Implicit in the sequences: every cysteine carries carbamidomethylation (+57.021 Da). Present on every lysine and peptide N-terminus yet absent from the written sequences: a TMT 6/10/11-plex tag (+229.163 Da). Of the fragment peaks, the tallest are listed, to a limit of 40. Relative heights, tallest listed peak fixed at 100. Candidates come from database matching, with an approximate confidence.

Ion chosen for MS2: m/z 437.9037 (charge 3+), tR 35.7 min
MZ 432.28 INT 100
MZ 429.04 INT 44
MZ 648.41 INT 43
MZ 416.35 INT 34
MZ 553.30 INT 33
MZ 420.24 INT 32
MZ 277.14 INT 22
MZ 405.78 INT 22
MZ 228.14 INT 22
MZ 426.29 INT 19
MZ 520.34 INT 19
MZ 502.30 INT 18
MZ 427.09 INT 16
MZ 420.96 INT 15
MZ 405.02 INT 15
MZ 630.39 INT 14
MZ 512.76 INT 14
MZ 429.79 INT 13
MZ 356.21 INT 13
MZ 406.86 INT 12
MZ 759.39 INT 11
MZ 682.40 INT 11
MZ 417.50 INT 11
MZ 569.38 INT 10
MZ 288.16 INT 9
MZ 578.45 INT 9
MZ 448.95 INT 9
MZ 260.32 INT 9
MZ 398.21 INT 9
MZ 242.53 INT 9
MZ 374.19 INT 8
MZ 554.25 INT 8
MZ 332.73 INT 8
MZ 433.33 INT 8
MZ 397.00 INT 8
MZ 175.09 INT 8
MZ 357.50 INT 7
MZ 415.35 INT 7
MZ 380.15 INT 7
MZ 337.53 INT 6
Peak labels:
y1	175.09
y2	288.16
y3	416.35
y4	553.30
y4++	277.14
y5	682.40
y6++	405.78
b2	374.19
b3	502.30
b4	630.39
b5	759.39
b5++	380.15
b6++	448.95
b7++	512.76
b8++	569.38
y5-H2O++	332.73
b2-H2O	356.21
prec-H2O+++	432.28
y3 isotope	417.50
y4 isotope	554.25
Interpretation: GSQQEHQLR [very high]
Calculated mass: 1310.6894 Da
Error: -0.1 ppm
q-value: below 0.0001
Taxon: Homo sapiens

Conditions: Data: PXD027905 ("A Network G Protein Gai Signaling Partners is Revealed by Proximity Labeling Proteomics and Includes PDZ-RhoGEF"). Sample from Homo sapiens. Digestion: trypsin. The mass spectrometer used was Orbitrap Fusion, with CID as the fragmentation method. MS2 resolution: low (0.5 m/z tolerance).